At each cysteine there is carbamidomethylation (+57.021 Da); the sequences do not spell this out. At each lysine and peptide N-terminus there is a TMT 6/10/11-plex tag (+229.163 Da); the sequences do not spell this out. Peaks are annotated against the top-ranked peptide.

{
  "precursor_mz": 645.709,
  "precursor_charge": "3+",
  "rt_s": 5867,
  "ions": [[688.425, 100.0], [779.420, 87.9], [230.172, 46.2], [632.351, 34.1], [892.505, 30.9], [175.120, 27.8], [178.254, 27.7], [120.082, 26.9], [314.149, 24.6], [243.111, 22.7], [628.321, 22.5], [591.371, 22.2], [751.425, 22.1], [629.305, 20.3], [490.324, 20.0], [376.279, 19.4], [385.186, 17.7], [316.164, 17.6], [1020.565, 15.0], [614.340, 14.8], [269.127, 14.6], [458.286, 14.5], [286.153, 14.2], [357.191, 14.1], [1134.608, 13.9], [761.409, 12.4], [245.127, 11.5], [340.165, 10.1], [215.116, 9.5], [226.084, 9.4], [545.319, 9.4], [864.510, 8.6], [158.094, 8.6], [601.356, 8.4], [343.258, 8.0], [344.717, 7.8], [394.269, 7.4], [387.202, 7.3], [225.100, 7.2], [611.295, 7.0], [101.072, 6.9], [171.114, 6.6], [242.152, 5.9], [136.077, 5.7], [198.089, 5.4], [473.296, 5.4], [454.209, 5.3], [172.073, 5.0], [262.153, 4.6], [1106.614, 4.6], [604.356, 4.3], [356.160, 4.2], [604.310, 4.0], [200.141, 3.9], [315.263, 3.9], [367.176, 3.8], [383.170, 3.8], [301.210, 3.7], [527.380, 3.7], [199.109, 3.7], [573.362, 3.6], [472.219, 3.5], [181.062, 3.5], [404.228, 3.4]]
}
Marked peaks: 376.279 [y1 +K] | 490.324 [y2 +N] | 591.371 [y3 +T] | 688.425 [y4 +P] | 344.717 [y4²⁺] | 343.258 [b1 +I] | 458.286 [b2 +D] | 545.319 [b3 +S] | 632.351 [b4 +S] | 779.420 [b5 +F] | 892.505 [b6 +I] | 1020.565 [b7 +Q] | 1134.608 [b8 +N] | 473.296 [y2-NH3] | 573.362 [y3-H2O] | 614.340 [b4-H2O] | 761.409 [b5-H2O] | 315.263 [a1] | 604.356 [a4] | 751.425 [a5] | 864.510 [a6] | 1106.614 [a8] | 171.114 [int PT-CO] | 199.109 [int PT] | 215.116 [int QN-CO] | 242.152 [int IQ] | 243.111 [int QN] | 101.072 [Imm-Q] | 120.082 [Imm-F] | 230.172 [cleaved tag]
First choice: IDSSFIQNIPTNK
Conf.: confident
Chemical formula: C81[13C]8H145N19[15N]2O26
Intensity explained: 63%
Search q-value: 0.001
Protein match: Diguanylate cyclase/phosphodiesterase with PAS/PAC sensor(S) (Dhaf_4544, B8FWP7)
Residues: 508-520
Species: Desulfitobacterium hafniense
Neutral mass: 1934.105 Da
Stretches of unproven order: none

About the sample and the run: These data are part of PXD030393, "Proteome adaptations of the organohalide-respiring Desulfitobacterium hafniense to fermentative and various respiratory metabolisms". Taxon: Desulfitobacterium hafniense DCB-2. The proteins had been digested by trypsin. The peptide ions were fragmented by HCD; the mass spectrometer was Orbitrap Fusion Lumos.